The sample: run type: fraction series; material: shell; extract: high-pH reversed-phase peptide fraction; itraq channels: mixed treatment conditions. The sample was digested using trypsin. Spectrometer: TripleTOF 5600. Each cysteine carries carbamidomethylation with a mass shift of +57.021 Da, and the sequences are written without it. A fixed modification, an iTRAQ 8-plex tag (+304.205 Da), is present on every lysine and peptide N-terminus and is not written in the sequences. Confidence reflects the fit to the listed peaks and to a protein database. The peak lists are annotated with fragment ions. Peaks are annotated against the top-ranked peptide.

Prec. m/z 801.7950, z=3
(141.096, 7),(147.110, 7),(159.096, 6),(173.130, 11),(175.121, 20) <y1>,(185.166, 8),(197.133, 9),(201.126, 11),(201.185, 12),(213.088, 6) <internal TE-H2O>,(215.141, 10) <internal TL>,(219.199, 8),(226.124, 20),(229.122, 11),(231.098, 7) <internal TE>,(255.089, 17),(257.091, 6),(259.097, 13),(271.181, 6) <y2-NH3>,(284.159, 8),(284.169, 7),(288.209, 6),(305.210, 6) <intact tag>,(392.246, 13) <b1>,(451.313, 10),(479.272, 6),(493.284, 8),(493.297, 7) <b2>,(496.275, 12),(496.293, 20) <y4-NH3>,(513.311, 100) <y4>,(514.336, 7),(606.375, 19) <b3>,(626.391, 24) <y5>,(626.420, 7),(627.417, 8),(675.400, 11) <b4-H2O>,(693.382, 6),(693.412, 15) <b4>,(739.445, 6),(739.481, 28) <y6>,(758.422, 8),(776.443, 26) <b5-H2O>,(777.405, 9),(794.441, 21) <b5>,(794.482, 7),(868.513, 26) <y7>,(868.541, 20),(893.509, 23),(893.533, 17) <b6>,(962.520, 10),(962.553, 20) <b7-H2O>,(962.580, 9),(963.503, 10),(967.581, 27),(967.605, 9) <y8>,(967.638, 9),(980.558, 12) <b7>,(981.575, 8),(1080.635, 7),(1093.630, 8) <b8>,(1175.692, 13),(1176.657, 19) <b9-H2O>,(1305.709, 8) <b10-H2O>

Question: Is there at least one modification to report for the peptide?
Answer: No, none.

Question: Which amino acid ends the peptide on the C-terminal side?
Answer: Arginine, i.e. R.

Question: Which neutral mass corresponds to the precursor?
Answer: Evaluating 3 × (m/z − 1.00728) gives 2402.363 Da.

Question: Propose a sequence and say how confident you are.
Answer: STLSTVSLTELVELLPQLR
Confidence: 0.99
Other possibilities: none close

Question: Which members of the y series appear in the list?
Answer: y1, y4, y5, y6, y7 and y8.

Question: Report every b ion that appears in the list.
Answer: b1, b2, b3, b4, b5, b6, b7 and b8.

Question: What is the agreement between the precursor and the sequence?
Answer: The error is -12.8 ppm relative to the theoretical m/z of 801.8052.